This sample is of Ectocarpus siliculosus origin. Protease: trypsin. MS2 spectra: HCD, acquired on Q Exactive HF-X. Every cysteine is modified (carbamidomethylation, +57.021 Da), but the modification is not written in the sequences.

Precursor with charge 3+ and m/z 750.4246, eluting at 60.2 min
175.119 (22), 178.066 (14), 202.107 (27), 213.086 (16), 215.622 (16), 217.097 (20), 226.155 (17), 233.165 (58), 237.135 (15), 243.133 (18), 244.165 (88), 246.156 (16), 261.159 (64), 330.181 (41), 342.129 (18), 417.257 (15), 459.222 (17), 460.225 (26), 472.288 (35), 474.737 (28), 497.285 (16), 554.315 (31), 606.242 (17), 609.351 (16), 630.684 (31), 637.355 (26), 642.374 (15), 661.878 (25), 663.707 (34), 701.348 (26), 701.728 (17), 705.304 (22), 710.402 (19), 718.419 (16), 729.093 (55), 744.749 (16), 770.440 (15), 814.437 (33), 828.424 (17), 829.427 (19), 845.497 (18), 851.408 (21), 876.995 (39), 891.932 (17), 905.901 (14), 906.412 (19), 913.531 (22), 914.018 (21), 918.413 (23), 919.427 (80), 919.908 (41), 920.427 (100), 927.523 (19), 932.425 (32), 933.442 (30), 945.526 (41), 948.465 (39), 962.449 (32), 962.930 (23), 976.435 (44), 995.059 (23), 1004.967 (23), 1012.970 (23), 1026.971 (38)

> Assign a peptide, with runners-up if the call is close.
FLVHNVKELELLLM[Oxidation]HNRK
Confidence: 99%

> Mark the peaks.
417.257: y3
554.315: y4
701.348: y5
814.437: y6
927.523: y7
770.440: y12(2+)
876.995: y14(2+)
945.526: y15(2+)
630.684: y15(3+)
995.059: y16(2+)
663.707: y16(3+)
261.159: b2
497.285: b4
710.402: b6
661.878: b11(2+)
718.419: b12(2+)
637.355: y5-64
913.531: y15-64(2+)
233.165: a2
729.093: p-64(3+)
744.749: p-17(3+)